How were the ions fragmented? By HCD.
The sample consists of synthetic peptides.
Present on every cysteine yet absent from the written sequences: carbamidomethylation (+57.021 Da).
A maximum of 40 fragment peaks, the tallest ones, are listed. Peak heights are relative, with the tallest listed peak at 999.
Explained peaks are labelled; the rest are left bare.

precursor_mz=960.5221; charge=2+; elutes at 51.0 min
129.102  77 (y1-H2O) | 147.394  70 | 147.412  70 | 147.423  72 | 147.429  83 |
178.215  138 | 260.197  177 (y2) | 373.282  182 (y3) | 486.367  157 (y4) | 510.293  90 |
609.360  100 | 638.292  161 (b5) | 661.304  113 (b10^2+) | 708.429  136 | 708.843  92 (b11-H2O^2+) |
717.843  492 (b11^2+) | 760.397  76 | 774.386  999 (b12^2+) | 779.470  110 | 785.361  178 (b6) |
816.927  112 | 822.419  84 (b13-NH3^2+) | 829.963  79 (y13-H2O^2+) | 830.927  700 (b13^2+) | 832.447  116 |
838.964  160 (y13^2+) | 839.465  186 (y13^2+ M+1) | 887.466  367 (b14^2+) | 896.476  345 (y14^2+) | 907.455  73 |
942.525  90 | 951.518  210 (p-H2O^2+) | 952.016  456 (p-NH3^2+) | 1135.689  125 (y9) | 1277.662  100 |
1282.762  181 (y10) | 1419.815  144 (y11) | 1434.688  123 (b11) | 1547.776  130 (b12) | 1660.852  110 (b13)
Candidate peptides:
* KDQEHFFNQFILILK	0.99
Theoretical neutral mass: 1919.0305 Da
Precursor mass error: -0.5 ppm
Precursor neutral mass: 1919.030 Da
Stretches of unproven order: Q3-E4, F7-F10